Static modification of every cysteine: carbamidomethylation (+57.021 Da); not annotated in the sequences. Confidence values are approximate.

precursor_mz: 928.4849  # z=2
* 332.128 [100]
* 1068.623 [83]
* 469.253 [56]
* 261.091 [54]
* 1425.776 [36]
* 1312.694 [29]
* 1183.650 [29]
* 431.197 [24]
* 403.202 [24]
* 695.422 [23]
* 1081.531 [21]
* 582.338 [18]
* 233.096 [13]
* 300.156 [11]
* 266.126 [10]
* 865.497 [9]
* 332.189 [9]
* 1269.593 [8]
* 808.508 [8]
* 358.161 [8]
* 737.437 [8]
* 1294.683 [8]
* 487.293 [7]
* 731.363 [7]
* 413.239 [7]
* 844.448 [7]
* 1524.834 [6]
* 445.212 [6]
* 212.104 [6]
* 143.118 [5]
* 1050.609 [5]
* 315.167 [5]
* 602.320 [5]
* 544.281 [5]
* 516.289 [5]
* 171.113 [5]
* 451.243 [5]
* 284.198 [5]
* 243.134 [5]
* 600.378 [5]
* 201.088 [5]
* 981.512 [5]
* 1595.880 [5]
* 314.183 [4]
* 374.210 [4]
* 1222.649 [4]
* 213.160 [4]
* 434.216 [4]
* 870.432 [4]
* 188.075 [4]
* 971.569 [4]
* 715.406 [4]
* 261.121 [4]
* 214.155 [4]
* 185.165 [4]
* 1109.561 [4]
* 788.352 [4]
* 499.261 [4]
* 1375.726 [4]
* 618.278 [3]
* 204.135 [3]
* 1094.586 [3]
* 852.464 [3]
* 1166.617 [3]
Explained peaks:
204.135	y2 +GK
469.253	y4 +HQ
582.338	y5 +I
695.422	y6 +L
808.508	y7 +I
971.569	y8 +Y
1068.623	y9 +P
1183.650	y10 +D
1312.694	y11 +E
1425.776	y12 +L
1524.834	y13 +V
1595.880	y14 +A
261.091	b2 +ME
332.128	b3 +A
431.197	b4 +V
544.281	b5 +L
788.352	b7 +ED
314.183	y3-H2O
315.167	y3-NH3
451.243	y4-H2O
1166.617	y10-NH3
1294.683	y11-H2O
233.096	a2
403.202	a4
516.289	a5
143.118	internal-AV-CO
171.113	internal-AV
185.165	internal-VL-CO
201.088	internal-EA
213.160	internal-VL
243.134	internal-LE
266.126	internal-HQ
284.198	internal-AVL
300.156	internal-EAV
358.161	internal-LED
374.210	internal-PYI
413.239	internal-EAVL
487.293	internal-PYIL
600.378	internal-PYILI
737.437	internal-PYILIH
Best hit: MEAVLEDPYILIHQGK
Chance of being right: 99%
PTMs: none
Formula: C84H134N20O25S
Calculated mass: 1854.9550 Da
Share of listed intensity explained: 83%
Backbone bonds with an ion: 12 of 15
Protein: Chaperonin GroEL (groL2, A0ABY3Z609)
Protein positions: 209-224
Taxon: Streptomyces rimosus
Order not shown by the fragments: M1-E2, H13-Q14, G15-K16

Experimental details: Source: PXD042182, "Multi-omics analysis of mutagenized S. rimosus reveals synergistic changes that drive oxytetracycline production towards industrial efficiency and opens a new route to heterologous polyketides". Sample species: Streptomyces rimosus subsp. rimosus. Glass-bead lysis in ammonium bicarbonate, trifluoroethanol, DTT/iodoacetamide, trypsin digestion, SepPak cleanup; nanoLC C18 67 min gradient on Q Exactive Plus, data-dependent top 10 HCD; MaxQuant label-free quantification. Sample conditions: material: cells. The protease here was trypsin. Multiply charged fragments may be listed at their singly charged m/z, since the data were charge-deconvoluted.